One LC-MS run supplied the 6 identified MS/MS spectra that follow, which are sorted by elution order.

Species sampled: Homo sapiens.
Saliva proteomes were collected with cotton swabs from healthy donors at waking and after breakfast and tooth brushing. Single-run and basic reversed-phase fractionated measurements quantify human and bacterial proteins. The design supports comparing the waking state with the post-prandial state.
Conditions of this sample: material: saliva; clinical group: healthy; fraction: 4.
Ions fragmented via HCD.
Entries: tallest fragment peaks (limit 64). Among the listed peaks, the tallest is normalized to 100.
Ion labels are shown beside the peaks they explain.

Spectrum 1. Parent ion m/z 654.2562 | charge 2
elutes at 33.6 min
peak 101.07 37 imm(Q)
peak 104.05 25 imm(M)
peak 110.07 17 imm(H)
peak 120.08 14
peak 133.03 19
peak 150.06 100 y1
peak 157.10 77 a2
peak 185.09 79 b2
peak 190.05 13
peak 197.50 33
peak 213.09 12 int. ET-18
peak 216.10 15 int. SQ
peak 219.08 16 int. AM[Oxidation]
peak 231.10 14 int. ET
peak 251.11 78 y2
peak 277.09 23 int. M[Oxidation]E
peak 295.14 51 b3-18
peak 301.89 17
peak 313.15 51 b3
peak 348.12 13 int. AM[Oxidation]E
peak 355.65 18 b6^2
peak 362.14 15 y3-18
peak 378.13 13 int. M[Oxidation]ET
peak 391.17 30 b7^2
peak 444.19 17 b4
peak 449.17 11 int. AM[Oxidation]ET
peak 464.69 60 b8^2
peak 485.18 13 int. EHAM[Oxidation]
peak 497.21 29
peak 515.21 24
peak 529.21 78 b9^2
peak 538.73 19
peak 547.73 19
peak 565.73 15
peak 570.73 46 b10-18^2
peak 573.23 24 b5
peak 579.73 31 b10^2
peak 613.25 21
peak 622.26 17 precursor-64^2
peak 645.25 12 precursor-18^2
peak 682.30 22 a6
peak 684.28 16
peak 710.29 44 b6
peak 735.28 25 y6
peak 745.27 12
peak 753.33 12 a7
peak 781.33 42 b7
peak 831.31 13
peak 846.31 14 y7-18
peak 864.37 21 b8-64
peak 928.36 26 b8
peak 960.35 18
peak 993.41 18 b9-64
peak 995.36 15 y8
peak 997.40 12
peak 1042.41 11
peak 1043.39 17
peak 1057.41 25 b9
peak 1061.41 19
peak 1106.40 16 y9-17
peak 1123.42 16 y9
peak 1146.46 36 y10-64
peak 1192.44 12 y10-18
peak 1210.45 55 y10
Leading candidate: PSQMEHAM[Oxidation]ETM
Conf.: 0.99
Protein: Protein S100-A10 (S100A10, P60903)

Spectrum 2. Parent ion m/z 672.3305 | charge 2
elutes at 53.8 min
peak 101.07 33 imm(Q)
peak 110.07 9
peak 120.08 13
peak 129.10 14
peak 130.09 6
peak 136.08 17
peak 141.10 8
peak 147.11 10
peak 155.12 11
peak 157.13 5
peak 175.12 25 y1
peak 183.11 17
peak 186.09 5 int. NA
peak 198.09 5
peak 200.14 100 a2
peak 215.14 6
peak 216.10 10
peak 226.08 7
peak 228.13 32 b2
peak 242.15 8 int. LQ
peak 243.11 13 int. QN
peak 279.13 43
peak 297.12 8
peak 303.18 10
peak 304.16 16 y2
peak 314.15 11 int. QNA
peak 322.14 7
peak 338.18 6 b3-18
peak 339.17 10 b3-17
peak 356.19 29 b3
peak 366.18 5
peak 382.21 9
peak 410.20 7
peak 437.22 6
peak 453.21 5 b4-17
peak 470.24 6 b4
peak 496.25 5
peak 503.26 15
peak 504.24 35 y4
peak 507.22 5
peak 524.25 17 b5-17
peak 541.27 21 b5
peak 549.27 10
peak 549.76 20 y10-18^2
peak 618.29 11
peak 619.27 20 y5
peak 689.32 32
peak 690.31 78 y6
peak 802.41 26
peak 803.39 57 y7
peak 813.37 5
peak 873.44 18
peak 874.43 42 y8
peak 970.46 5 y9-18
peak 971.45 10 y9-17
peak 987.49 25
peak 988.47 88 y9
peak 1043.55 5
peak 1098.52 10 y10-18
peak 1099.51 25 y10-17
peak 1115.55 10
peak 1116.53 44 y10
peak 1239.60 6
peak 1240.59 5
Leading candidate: NLQNAIADAEQ[Deamidated]R
Conf.: 0.99
Protein: Keratin, type II cytoskeletal 5 (KRT5, P13647)

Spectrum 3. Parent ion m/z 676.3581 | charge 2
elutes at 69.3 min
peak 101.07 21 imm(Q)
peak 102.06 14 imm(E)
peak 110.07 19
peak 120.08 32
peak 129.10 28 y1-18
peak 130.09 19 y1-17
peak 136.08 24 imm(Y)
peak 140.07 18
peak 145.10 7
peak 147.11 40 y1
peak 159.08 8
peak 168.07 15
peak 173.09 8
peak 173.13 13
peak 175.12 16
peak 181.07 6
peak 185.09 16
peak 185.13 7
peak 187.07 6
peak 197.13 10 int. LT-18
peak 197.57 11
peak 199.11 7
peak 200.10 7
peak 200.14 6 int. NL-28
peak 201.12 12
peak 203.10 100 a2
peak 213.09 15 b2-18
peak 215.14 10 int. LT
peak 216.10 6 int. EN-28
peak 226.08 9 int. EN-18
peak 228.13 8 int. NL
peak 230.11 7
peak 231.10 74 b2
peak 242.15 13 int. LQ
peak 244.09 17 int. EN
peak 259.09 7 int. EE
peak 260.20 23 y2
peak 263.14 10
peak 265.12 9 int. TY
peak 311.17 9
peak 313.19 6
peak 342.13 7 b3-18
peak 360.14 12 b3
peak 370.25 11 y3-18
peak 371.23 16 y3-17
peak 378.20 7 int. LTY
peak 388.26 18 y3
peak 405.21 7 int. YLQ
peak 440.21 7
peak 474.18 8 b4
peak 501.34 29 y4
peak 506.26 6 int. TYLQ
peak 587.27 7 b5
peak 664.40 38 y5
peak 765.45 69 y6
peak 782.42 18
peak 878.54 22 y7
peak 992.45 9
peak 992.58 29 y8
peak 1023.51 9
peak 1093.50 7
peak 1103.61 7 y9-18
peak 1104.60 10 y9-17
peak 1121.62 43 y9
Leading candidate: TEENLTYLQLK
Conf.: 0.99
Protein: Desmoplakin (DSP, P15924)

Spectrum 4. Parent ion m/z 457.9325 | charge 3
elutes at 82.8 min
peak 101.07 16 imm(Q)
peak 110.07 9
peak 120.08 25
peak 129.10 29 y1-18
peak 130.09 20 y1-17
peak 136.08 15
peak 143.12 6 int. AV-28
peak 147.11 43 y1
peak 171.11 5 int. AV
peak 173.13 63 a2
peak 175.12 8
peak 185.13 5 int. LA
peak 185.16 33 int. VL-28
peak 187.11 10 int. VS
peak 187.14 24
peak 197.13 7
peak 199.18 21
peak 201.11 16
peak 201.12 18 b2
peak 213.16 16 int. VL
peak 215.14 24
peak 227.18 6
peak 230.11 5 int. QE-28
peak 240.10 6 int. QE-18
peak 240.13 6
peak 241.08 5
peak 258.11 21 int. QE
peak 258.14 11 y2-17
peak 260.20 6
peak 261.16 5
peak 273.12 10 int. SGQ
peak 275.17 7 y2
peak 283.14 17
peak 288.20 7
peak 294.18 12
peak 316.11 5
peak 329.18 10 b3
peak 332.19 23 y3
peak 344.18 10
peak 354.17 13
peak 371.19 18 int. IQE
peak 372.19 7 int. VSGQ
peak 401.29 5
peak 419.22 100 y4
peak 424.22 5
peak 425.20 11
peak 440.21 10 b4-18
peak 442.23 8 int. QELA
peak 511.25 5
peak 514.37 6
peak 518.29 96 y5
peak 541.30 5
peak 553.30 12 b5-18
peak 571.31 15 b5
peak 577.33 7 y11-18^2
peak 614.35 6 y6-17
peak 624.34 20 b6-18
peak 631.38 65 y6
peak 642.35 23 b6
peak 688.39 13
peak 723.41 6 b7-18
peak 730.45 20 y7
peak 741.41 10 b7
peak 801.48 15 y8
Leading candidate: SIQELAVLVSGQK
Conf.: 0.99
Protein: Periplakin (PPL, O60437)

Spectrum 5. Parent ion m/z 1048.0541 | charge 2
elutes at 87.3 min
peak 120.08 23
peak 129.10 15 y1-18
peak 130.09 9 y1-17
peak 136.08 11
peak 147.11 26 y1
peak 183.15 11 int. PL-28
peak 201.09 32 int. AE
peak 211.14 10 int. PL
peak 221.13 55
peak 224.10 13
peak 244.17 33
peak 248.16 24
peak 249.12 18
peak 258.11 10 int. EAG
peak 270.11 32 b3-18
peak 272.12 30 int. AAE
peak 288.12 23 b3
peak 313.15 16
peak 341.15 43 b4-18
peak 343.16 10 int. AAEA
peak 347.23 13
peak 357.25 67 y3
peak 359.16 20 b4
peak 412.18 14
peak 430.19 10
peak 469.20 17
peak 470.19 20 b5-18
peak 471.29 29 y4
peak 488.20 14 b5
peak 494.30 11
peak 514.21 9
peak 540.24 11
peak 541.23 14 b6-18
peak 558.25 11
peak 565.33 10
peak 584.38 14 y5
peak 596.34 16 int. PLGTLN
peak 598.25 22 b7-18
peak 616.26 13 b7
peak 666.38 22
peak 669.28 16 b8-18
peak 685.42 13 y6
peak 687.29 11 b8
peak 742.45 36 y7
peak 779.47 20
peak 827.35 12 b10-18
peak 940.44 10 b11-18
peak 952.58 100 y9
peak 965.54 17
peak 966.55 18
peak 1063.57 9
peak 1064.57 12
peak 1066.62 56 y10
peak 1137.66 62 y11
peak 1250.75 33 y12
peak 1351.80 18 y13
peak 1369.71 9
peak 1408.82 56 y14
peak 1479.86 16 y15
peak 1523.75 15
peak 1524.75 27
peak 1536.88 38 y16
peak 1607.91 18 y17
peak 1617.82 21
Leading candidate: ESAAEAGAGTLANPLGTLNPLK
Conf.: 0.99
Protein: Secretoglobin family 3A member 1 (SCGB3A1, Q96QR1)

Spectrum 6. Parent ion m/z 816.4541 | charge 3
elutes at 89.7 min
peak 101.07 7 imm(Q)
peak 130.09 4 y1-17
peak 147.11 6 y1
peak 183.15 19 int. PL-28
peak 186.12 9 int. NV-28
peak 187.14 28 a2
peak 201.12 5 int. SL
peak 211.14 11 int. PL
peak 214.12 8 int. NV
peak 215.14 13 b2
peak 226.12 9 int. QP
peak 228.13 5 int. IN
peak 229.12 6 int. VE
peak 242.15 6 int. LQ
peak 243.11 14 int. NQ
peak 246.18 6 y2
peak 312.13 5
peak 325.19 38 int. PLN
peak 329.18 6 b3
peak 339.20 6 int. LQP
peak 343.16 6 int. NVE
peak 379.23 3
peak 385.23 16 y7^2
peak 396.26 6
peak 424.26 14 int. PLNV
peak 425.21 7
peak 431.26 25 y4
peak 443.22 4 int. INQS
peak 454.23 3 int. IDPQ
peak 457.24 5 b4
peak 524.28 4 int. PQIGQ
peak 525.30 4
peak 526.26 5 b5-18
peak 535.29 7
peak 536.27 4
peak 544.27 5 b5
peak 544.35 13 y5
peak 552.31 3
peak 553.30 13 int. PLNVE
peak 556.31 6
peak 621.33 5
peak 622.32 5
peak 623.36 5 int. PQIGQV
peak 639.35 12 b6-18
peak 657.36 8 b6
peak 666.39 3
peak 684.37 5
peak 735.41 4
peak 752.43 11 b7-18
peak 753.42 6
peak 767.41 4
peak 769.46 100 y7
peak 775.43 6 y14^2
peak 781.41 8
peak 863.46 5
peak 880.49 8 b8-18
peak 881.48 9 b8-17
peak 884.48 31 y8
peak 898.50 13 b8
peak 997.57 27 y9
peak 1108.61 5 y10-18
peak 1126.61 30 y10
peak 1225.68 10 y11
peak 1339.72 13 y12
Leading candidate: TINQSLLQPLNVEIDPQIGQVK
Conf.: 0.99
Protein: Keratin, type II cytoskeletal 3 (KRT3, P12035)